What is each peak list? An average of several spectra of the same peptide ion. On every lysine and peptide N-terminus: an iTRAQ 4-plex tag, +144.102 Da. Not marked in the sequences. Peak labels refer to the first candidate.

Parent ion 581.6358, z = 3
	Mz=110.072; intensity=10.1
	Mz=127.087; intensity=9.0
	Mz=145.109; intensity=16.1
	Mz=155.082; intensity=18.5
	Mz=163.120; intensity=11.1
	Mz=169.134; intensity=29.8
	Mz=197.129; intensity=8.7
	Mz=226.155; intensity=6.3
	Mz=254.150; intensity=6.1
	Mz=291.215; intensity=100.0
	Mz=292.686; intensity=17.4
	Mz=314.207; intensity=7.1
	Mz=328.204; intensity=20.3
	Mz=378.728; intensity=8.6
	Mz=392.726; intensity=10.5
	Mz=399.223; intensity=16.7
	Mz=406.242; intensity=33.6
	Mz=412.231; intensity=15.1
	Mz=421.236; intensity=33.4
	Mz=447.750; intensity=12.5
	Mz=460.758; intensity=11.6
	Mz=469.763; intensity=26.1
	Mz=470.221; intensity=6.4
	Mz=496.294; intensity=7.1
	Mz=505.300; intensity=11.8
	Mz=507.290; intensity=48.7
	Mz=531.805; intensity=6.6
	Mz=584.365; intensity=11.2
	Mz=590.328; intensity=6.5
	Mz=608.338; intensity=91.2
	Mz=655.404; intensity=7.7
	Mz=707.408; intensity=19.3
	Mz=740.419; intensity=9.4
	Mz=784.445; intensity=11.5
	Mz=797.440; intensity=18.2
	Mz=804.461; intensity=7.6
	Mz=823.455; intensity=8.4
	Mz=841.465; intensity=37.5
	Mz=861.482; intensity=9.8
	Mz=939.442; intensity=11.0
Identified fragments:
  291.215 y1 +K
  406.242 y2 +D
  507.290 y3 +T
  254.150 y3^2
  608.338 y4 +T
  707.408 y5 +V
  804.461 y6 +P
  861.482 y7 +G
  939.442 b7
  470.221 b7^2
  590.328 y4-H2O
  584.365 b4-H3PO4
  292.686 b4-H3PO4^2
  655.404 b5-H3PO4
  328.204 b5-H3PO4^2
  784.445 b6-H3PO4
  392.726 b6-H3PO4^2
  841.465 b7-H3PO4
  421.236 b7-H3PO4^2
  469.763 b8-H3PO4^2
  127.087 int GP-CO
  155.082 int GP
  169.134 int PV-CO
  197.129 int PV
  399.223 int PVTT
  145.109 cleaved tag
Likeliest peptide: RLTS(+79.97)AEGPVTTDK - 0.85 or RLT(+79.97)SAEGPVTTDK - 0.15
Chemical formula: C65[13C]6H124N19[15N]2O27P
Monoisotopic mass: 1741.8855 Da
Protein's organism: Mus musculus

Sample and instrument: The sample derives from Mus musculus. MS2 fragmentation method: HCD.